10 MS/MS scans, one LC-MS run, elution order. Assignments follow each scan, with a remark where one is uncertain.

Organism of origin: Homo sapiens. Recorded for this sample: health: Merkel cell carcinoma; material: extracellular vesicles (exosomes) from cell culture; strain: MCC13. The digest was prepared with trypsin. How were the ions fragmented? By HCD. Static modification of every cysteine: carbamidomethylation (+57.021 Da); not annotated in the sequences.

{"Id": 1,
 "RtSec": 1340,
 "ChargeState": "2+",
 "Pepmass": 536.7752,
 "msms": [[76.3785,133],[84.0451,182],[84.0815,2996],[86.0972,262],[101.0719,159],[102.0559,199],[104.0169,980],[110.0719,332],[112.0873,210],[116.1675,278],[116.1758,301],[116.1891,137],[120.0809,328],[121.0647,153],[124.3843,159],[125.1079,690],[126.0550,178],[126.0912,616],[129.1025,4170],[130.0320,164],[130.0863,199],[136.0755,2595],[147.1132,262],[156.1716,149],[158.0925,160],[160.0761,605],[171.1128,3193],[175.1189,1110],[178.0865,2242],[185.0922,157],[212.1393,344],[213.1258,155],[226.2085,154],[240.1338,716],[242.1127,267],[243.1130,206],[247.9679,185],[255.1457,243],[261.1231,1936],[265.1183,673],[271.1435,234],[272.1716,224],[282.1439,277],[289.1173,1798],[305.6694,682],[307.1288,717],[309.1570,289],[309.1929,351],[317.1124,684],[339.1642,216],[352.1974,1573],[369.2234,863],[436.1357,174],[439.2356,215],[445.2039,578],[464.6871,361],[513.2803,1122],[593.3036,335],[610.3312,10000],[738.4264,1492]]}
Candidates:
1) (ac)-YEKPGSPPR (prob. 99%)
Precursor mass error: +0.9 ppm | Source protein: Fibronectin (FN1, P02751)
Labelled peaks:
mz,ion
610.3312,y_6
84.0815,imm K-NH3
136.0755,imm Y
178.0865,a_1
352.1974,y_3-NH3
738.4264,y_7
513.2803,y_5
175.1189,y_1
369.2234,y_3
307.1288,a_2
317.1124,b_2-H2O
305.6694,y_6^2
445.2039,b_3-H2O
593.3036,y_6-NH3
282.1439,internal SPP
242.1127,internal PGS
255.1457,y_2-NH3
272.1716,y_2
339.1642,internal PGSP
112.0873,imm R-NH3
102.0559,imm E
84.0451,imm E-H2O
158.0925,y_1-NH3
185.0922,internal SP

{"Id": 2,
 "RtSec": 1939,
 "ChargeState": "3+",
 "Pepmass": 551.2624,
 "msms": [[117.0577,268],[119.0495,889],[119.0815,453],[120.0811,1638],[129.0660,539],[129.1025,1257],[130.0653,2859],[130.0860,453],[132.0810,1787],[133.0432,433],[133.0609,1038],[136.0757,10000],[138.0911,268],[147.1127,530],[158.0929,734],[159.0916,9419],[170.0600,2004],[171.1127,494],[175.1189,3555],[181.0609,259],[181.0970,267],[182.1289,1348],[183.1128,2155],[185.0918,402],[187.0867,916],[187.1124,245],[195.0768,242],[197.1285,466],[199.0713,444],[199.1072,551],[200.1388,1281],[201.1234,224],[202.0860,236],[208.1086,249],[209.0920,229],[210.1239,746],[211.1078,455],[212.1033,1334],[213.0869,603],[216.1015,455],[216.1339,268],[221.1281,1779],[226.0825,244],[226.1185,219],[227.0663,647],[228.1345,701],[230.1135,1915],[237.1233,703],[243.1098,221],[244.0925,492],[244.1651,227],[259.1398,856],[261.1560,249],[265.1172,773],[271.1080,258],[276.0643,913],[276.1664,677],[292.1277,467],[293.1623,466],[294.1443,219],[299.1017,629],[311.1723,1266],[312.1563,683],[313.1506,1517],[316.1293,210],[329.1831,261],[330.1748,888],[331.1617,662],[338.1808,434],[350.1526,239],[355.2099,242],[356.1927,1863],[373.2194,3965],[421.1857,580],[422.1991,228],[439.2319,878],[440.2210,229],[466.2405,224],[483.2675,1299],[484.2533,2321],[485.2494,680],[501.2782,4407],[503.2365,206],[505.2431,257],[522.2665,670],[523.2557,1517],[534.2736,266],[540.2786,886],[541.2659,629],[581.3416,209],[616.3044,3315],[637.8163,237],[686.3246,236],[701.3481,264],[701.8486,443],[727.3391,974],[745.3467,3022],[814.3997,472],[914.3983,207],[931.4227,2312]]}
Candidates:
1) QVTQTYWEDQPTR (prob. 99%)
Precursor mass error: +1.0 ppm | Source protein: Thrombospondin-2 (THBS2, P35442)
Labelled peaks:
mz,ion
136.0757,imm Y
159.0916,imm W
501.2782,y_4
373.2194,y_3
175.1189,y_1
616.3044,y_5
745.3467,y_6
484.2533,y_4-NH3
931.4227,y_7
183.1128,internal VT-H2O
230.1135,internal TQ
356.1927,y_3-NH3
313.1506,internal TQT-H2O
212.1033,internal TQ-H2O
483.2675,y_4-H2O
200.1388,a_2
311.1723,b_3-H2O
727.3391,y_6-H2O
540.2786,b_5-H2O
439.2319,b_4-H2O
259.1398,y_2-NH3
265.1172,internal TY
210.1239,b_2-H2O
158.0929,y_1-NH3
237.1233,internal TY-CO
228.1345,b_2
312.1563,b_3-NH3
276.1664,y_2
331.1617,internal TQT
541.2659,b_5-NH3
199.1072,internal PT
171.1127,internal PT-CO
244.0925,internal DQ
211.1078,b_2-NH3
181.0970,internal PT-H2O
329.1831,b_3
187.1124,y_3^2
355.2099,y_3-H2O
350.1526,internal YW
201.1234,internal VT
226.1185,internal QP
316.1293,internal WE
914.3983,y_7-NH3

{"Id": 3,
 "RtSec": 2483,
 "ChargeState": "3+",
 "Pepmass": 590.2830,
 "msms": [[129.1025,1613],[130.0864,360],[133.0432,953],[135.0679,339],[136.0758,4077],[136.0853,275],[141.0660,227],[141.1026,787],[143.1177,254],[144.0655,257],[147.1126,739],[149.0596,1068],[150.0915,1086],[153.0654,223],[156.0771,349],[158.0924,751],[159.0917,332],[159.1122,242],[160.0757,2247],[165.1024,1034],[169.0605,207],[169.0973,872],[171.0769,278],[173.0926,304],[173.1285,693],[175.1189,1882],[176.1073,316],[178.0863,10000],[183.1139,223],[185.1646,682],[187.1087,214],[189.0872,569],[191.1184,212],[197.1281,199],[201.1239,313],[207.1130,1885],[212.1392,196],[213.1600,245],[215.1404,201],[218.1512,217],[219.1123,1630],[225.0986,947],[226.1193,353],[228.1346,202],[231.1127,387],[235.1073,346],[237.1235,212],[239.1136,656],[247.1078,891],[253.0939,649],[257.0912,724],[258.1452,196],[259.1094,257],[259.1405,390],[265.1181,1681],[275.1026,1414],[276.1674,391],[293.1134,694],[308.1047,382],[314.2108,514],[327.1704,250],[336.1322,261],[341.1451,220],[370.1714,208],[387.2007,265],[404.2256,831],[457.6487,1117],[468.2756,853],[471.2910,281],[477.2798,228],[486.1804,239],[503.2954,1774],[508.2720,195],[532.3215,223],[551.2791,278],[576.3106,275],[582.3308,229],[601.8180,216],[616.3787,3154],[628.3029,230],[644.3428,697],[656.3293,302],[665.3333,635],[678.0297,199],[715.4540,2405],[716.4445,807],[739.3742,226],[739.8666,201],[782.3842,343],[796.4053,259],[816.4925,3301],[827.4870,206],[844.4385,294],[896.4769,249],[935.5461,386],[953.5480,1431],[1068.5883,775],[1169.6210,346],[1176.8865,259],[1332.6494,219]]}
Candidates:
1) (ac)-YSFCTDHTVLVQTR (prob. 99%)
Precursor mass error: +1.2 ppm | Source protein: Fibronectin (FN1, P02751)
Labelled peaks:
mz,ion
178.0863,a_1
136.0758,imm Y
816.4925,y_7
616.3787,y_5
715.4540,y_6
207.1130,internal SF-CO
175.1189,y_1
503.2954,y_4
265.1181,a_2
953.5480,y_8
275.1026,b_2-H2O
133.0432,imm C(cam)
225.0986,internal DH-CO
468.2756,y_8-H2O^2
404.2256,y_3
1068.5883,y_9
158.0924,y_1-NH3
293.1134,b_2
173.1285,internal TV-CO
185.1646,internal VL-CO
239.1136,internal HT
253.0939,internal DH
665.3333,y_11^2
276.1674,y_2
259.1405,y_2-NH3
935.5461,y_8-H2O
308.1047,internal FC
1169.6210,y_10
235.1073,internal SF
782.3842,y_13^2
201.1239,internal TV
656.3293,y_11-H2O^2
576.3106,y_10-H2O^2
387.2007,y_3-NH3
213.1600,internal VL
477.2798,y_8^2
183.1139,internal TV-H2O
228.1346,internal VQ

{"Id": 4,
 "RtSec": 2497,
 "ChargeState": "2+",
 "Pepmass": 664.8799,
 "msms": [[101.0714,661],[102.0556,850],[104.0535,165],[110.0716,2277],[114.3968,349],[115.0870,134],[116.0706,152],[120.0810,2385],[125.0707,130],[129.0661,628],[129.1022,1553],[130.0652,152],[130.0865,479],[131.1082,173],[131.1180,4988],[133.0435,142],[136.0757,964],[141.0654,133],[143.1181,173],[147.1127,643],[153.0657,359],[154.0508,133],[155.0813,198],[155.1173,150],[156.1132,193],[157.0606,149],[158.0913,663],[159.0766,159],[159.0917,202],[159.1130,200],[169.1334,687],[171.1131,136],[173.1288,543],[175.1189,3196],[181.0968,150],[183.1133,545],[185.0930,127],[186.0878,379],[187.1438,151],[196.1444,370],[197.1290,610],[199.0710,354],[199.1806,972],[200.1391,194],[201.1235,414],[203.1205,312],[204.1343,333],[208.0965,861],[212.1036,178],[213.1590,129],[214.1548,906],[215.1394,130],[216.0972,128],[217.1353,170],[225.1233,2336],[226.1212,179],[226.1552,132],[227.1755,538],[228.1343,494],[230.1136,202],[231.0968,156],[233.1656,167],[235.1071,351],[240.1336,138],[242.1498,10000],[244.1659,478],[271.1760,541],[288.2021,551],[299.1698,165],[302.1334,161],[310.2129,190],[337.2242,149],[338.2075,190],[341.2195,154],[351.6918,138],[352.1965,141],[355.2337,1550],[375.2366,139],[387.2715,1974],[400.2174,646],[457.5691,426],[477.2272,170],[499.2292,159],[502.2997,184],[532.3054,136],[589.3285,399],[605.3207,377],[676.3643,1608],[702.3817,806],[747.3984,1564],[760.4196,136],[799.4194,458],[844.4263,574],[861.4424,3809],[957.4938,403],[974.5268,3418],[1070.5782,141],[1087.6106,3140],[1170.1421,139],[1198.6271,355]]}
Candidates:
1) LQILNASSDVLR (prob. 99%)
Precursor mass error: -0.5 ppm | Source protein: Collagen alpha-1(VII) chain (COL7A1, Q02388)
Labelled peaks:
mz,ion
242.1498,b_2
861.4424,y_8
974.5268,y_9
175.1189,y_1
1087.6106,y_10
225.1233,b_2-NH3
387.2715,y_3
676.3643,y_6
747.3984,y_7
355.2337,b_3
199.1806,internal IL-CO
214.1548,a_2
158.0913,y_1-NH3
101.0714,imm Q
288.2021,y_2
271.1760,y_2-NH3
227.1755,internal IL
228.1343,internal LN
957.4938,y_9-NH3
589.3285,y_5
186.0878,internal NA
200.1391,internal LN-CO
338.2075,b_3-NH3
502.2997,y_4
299.1698,internal LNA
302.1334,internal SDV
159.0766,internal AS
341.2195,internal ILN
337.2242,b_3-H2O
1070.5782,y_10-NH3
141.0654,internal AS-H2O
213.1590,internal VL

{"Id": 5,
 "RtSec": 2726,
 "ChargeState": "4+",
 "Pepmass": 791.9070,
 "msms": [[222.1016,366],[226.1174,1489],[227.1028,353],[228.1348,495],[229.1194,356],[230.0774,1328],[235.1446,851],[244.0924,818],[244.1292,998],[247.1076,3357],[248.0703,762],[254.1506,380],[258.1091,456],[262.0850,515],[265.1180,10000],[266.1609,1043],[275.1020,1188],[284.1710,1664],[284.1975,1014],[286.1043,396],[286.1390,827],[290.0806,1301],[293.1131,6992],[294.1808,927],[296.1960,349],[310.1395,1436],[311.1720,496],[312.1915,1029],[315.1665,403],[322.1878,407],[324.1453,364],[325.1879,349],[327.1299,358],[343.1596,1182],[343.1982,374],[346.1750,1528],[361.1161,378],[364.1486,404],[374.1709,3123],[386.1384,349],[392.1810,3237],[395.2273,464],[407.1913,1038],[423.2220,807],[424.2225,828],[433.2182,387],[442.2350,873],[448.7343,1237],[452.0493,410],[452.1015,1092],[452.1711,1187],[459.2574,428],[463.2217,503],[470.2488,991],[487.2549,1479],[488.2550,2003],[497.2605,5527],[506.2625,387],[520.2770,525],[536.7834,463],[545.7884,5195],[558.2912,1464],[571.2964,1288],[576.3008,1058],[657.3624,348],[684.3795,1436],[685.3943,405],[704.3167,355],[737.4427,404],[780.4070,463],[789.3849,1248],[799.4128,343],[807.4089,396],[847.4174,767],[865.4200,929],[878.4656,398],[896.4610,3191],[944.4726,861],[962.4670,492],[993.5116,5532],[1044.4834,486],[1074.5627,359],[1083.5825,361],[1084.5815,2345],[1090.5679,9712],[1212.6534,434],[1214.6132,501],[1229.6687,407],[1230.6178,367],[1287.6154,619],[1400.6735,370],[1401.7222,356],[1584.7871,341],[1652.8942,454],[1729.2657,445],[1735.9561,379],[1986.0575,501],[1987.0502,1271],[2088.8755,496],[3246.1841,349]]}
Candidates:
1) EYVIAVDKPITLSCEADGLPPPDITWHK (prob. 90%)
Precursor mass error: +2.8 ppm | Source protein: Hemicentin-1 (HMCN1, Q96RW7)
Labelled peaks:
mz,ion
265.1180,a_2
1090.5679,y_9
293.1131,b_2
993.5116,y_8
497.2605,y_8^2
545.7884,y_9^2
392.1810,b_3
896.4610,y_7
374.1709,b_3-H2O
488.2550,y_8-H2O^2
284.1710,y_2
487.2549,b_4-H2O
558.2912,b_5-H2O
310.1395,internal PPD
684.3795,y_5
290.0806,internal CE
571.2964,y_4
448.7343,y_7^2
275.1020,b_2-H2O
576.3008,b_5
266.1609,y_2-H2O
407.1913,internal PPPD
312.1915,internal PIT
284.1975,internal VIA
244.1292,internal DK
470.2488,y_3
294.1808,internal PIT-H2O
286.1390,internal AVD
244.0924,internal ADG
423.2220,internal PPDI
248.0703,internal SC
520.2770,internal PPPDI
262.0850,internal CE-CO
536.7834,y_9-H2O^2
1212.6534,b_11-NH3
1229.6687,b_11
361.1161,internal CEA
343.1982,internal VDK
324.1453,internal WH
229.1194,internal DI
657.3624,b_6-H2O
799.4128,y_6

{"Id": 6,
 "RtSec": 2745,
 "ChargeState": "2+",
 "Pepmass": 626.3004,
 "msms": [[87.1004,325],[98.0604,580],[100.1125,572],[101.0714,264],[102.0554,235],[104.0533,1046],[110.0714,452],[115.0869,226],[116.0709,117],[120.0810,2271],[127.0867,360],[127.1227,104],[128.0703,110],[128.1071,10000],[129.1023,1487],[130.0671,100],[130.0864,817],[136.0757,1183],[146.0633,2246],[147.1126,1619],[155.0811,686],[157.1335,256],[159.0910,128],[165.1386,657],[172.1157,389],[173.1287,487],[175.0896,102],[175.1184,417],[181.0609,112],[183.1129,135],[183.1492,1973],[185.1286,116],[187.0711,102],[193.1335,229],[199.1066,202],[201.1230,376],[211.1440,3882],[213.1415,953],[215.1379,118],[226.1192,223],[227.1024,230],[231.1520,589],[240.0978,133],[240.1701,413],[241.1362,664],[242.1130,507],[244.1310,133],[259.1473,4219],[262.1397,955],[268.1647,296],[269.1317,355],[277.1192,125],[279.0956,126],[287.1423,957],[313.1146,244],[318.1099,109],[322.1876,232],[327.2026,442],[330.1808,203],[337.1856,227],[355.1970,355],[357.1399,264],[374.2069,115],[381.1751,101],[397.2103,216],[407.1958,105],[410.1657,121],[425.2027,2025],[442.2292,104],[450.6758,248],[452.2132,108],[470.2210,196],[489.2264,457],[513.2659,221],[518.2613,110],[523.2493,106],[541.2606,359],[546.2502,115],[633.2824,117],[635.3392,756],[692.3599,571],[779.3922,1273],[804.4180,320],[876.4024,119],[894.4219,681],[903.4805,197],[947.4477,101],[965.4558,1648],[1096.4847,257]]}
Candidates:
1) (ac)-IMADSGPIYDK (prob. 99%)
Precursor mass error: +0.8 ppm | Source protein: Thrombospondin-1 (THBS1, P07996)
Labelled peaks:
mz,ion
128.1071,a_1
259.1473,a_2
211.1440,internal PI
425.2027,y_3
183.1492,internal PI-CO
965.4558,y_9
147.1126,y_1
129.1023,y_1-H2O
779.3922,y_7
136.0757,imm Y
104.0533,imm M
287.1423,b_2
262.1397,y_2
130.0864,y_1-NH3
635.3392,y_5
155.0811,internal GP
894.4219,y_8
692.3599,y_6
242.1130,internal SGP
127.0867,internal GP-CO
269.1317,b_2-H2O
355.1970,internal SGPI
268.1647,internal GPI
357.1399,internal DSGP
330.1808,a_3
244.1310,y_2-H2O
279.0956,internal YD
876.4024,y_8-H2O
374.2069,internal PIY
318.1099,internal MAD
407.1958,y_3-H2O
187.0711,internal AD
947.4477,y_9-H2O

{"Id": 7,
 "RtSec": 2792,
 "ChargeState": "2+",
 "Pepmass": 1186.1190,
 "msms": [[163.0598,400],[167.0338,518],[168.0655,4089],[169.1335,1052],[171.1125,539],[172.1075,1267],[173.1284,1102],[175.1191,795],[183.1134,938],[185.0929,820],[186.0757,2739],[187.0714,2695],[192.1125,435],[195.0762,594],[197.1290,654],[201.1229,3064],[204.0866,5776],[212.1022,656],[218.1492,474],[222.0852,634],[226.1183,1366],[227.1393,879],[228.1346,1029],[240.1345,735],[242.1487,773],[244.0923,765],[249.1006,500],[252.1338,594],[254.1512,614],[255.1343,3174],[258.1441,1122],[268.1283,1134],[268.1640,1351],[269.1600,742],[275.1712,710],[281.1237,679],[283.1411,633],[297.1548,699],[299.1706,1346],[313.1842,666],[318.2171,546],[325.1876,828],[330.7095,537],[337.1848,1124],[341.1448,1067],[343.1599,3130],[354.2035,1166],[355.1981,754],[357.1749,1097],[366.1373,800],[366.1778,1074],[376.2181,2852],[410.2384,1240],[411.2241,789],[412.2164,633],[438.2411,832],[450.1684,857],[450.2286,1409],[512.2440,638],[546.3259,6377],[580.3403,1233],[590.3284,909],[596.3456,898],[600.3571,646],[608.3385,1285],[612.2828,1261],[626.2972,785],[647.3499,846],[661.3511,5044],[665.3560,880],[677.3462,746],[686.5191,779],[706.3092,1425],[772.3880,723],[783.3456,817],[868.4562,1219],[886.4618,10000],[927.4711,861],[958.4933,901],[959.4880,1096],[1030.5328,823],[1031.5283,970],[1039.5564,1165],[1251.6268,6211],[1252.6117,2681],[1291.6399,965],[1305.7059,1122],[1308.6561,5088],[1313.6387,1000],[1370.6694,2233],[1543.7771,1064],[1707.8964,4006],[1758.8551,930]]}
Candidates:
1) GEVGLPGLSGPVGPPGNPGAN(deam)GLTGAK (prob. 90%)
Precursor mass error: +2.3 ppm | Source protein: Collagen alpha-2(I) chain (COL1A2, P08123)
Labelled peaks:
mz,ion
886.4618,y_10
546.3259,y_6
1251.6268,y_14
1308.6561,y_15
661.3511,y_7
343.1599,b_4
201.1229,y_2-NH3
376.2181,y_4
187.0714,b_2
226.1183,internal PGA
268.1640,internal GLP
868.4562,y_10-H2O
268.1283,b_3-H2O
258.1441,a_3
357.1749,internal AN(deam)GL
366.1778,internal PPGN
341.1448,internal PGAN(deam)
1543.7771,y_18-H2O
1291.6399,y_15-NH3
958.4933,y_22^2
325.1876,internal GLPG
244.0923,internal GAN(deam)
355.1981,internal PGLS
772.3880,y_9-NH3
275.1712,y_3
412.2164,internal PGLSG
254.1512,internal GPV
252.1338,internal GPP
218.1492,y_2

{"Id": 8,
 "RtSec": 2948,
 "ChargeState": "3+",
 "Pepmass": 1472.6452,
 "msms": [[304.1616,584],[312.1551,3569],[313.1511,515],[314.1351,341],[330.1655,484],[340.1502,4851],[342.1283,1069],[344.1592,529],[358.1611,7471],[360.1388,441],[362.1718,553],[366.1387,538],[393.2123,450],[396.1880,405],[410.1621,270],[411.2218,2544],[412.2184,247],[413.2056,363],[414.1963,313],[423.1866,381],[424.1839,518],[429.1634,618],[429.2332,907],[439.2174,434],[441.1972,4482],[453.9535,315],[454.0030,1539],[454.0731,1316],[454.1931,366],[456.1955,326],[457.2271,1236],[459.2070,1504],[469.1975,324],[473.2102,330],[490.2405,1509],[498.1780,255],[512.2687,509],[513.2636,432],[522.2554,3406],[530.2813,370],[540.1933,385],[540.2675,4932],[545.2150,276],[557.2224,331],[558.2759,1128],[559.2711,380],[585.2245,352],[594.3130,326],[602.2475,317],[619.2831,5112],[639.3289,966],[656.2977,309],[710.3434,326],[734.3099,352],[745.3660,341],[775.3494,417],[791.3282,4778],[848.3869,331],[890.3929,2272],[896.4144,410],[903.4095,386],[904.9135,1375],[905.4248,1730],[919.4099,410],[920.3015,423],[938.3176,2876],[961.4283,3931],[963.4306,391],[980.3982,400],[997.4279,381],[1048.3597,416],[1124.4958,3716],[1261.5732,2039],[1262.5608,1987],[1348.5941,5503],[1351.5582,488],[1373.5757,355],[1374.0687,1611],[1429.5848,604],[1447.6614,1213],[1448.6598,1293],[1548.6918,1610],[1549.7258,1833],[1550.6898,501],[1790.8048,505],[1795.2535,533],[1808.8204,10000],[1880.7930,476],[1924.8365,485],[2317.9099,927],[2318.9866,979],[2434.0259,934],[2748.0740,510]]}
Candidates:
1) EEVVTVGNSVNEGLN(deam)QPTDDSCFDPYTVSHYAVGDEWER (prob. 25%)
2) EEVVTVGN(deam)SVNEGLNQPTDDSCFDPYTVSHYAVGDEWER (prob. 25%)
3) EEVVTVGNSVN(deam)EGLNQPTDDSCFDPYTVSHYAVGDEWER (prob. 25%)
4) EEVVTVGNSVNEGLNQ(deam)PTDDSCFDPYTVSHYAVGDEWER (prob. 10%)
The site of the modification is ambiguous.
Source protein: Fibronectin (FN1, P02751)
Labelled peaks for the leading candidate:
mz,ion
1808.8204,y_15
358.1611,b_3
1348.5941,y_11
619.2831,y_4
540.2675,b_5-H2O
340.1502,b_3-H2O
791.3282,y_6
961.4283,y_8
1124.4958,y_9
890.3929,y_7
1261.5732,y_10
1548.6918,y_13
490.2405,y_3
904.9135,y_15^2
1448.6598,y_12 M+1
457.2271,b_4
1447.6614,y_12
558.2759,b_5
639.3289,b_6-H2O
429.2332,a_4
429.1634,internal PTDD
304.1616,y_2
362.1718,internal PYT
344.1592,internal PYT-H2O
1790.8048,y_15-H2O
330.1655,a_3
439.2174,b_4-H2O
896.4144,y_15-NH3^2
530.2813,a_5
1373.5757,y_23^2
734.3099,y_5
314.1351,internal PTD
473.2102,y_3-NH3
602.2475,y_4-NH3
414.1963,internal NEGL

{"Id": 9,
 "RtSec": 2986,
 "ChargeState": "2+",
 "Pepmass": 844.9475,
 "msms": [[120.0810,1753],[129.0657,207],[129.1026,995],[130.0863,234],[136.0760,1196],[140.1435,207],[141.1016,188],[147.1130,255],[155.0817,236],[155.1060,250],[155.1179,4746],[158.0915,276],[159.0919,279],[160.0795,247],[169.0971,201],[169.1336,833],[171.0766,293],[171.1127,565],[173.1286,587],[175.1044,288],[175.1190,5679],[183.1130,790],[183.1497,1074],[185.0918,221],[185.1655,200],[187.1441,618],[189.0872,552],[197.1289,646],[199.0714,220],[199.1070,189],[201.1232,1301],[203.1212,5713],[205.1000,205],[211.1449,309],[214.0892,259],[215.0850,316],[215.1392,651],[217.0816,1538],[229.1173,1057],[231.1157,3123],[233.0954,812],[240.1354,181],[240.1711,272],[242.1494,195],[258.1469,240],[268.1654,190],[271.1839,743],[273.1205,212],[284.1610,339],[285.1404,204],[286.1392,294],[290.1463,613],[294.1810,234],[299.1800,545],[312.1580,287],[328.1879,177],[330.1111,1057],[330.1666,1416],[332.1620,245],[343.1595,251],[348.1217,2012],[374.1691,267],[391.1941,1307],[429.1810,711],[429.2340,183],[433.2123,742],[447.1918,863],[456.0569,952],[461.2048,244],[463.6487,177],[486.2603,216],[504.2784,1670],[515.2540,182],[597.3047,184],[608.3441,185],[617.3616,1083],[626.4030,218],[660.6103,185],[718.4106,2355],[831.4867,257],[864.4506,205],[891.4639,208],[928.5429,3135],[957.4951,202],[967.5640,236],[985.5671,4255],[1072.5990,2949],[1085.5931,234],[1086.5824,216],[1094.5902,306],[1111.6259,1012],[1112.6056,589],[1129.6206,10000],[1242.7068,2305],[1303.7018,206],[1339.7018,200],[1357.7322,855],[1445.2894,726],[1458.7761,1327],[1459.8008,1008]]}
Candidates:
1) VMTDLGSGPITLLTDR (prob. 99%)
Precursor mass error: -0.6 ppm | Source protein: Laminin subunit alpha-1 (LAMA1, P25391)
Labelled peaks:
mz,ion
1129.6206,y_11
203.1212,a_2
175.1190,y_1
985.5671,y_9
928.5429,y_8
231.1157,b_2
1072.5990,y_10
718.4106,y_6
1242.7068,y_12
348.1217,internal MTD
504.2784,y_4
217.0816,internal TD
330.1666,internal TDL
1458.7761,y_14
391.1941,y_3
201.1232,internal DL-CO
617.3616,y_5
183.1497,internal PI-CO
229.1173,internal DL
330.1111,internal MTD-H2O
447.1918,b_4
1357.7322,y_13
233.0954,internal MT
429.1810,b_4-H2O
215.1392,internal IT
197.1289,internal IT-H2O
187.1441,internal IT-CO
290.1463,y_2
1112.6056,y_11-NH3
171.1127,internal LG
189.0872,internal TD-CO
215.0850,internal MT-H2O
211.1449,internal PI
286.1392,internal DLG
312.1580,internal TDL-H2O
158.0915,y_1-NH3
374.1691,y_3-NH3
831.4867,y_7
332.1620,b_3
461.2048,internal MTDL
258.1469,internal LGS
155.0817,internal GP
967.5640,y_9-H2O
199.0714,internal TD-H2O
273.1205,y_2-NH3
205.1000,internal MT-CO
268.1654,internal GPI
240.1354,internal LGS-H2O

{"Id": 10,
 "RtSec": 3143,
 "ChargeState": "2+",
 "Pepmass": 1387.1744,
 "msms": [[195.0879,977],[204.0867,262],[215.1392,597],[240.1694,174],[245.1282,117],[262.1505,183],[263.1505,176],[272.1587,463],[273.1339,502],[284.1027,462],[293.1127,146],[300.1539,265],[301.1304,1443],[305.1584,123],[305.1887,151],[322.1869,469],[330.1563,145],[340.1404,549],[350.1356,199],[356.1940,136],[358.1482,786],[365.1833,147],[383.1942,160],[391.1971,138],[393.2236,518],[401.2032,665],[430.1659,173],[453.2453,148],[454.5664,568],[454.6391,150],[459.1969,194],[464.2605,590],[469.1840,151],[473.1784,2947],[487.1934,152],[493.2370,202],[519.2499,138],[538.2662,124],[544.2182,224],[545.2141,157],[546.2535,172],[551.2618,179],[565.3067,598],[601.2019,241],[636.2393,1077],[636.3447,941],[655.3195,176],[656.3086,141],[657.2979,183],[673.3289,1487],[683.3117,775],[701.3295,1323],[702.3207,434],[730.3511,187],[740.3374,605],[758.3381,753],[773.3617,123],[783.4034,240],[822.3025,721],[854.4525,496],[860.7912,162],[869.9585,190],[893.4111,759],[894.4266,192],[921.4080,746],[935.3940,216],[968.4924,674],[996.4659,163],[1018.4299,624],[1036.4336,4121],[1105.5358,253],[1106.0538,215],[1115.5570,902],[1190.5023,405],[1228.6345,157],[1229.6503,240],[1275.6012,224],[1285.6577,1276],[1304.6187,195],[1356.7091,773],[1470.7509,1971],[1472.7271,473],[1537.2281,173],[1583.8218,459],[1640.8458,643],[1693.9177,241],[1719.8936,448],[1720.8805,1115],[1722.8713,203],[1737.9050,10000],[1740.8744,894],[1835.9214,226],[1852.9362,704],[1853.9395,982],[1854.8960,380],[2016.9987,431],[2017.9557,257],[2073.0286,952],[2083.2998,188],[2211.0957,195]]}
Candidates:
1) TLGEYHGYDPGINAGIFNAFATAAFR (prob. 99%)
Precursor mass error: +1.7 ppm | Source protein: Peroxidasin homolog (PXDN, Q92626)
Labelled peaks:
mz,ion
1737.9050,y_17
1036.4336,b_9
473.1784,internal HGYD
1470.7509,y_14
673.3289,a_6
301.1304,internal YH
701.3295,b_6
1285.6577,y_12
1720.8805,y_17-NH3
1853.9395,y_18 M+1
195.0879,internal HG
2073.0286,y_20
636.3447,y_6
1115.5570,y_10
358.1482,internal YHG
683.3117,b_6-H2O
1356.7091,y_13
893.4111,a_8
758.3381,b_7
921.4080,b_8
1852.9362,y_18
968.4924,y_9
401.2032,b_4
1640.8458,y_16
1018.4299,b_9-H2O
740.3374,b_7-H2O
565.3067,y_5
215.1392,b_2
464.2605,y_4
393.2236,y_3
273.1339,internal YH-CO
854.4525,y_8
322.1869,y_2
272.1587,b_3
1583.8218,y_15
1719.8936,y_17-H2O
1190.5023,b_11
300.1539,internal LGE
1105.5358,y_21^2
783.4034,y_7
1835.9214,y_18-NH3
350.1356,internal GEY
894.4266,b_17-H2O^2
730.3511,a_7
546.2535,b_5-H2O
383.1942,b_4-H2O
1228.6345,y_11
487.1934,internal GEYH
453.2453,internal PGINA
293.1127,internal EY
391.1971,internal AFAT
356.1940,internal GINA
305.1584,y_2-NH3
773.3617,b_15^2